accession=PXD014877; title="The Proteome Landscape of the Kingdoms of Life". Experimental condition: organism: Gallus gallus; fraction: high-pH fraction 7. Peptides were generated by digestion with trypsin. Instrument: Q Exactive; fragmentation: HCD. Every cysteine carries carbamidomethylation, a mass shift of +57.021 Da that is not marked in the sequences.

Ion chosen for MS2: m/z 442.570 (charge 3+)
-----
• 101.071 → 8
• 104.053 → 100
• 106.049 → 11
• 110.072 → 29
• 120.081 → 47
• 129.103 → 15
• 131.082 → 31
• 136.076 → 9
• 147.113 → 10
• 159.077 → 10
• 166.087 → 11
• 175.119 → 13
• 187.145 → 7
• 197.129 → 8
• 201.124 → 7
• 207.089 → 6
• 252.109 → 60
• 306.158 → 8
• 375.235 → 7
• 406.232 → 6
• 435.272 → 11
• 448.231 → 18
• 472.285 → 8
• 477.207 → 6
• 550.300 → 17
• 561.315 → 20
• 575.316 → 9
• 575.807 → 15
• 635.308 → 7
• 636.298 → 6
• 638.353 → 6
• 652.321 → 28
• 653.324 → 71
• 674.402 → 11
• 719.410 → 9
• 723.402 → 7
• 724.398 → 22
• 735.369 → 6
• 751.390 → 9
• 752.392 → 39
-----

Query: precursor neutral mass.
Subtract 1.00728 from the m/z and multiply the result by 3: 1324.688 Da.

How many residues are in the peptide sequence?
Its length is 11 residues.

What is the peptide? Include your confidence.
SAQLDHIWVTR
Estimated probability: 0.99

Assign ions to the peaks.
131.082 is a2 | 110.072 is imm H | 561.315 is y4 | 575.807 is y9-NH3++ | 175.119 is y1 | 674.402 is y5 | 159.077 is b2 | 575.316 is y9-H2O++ | 101.071 is imm Q | 375.235 is y3 | 406.232 is y6++

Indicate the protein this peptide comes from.
PPFIA binding protein 2 (PPFIBP2, A0A8V0ZQS0, Gallus gallus), residues 696 to 706.

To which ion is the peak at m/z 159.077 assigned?
m/z 159.077 is due to b2, that is, the first 2 residues (SA), charge 1+.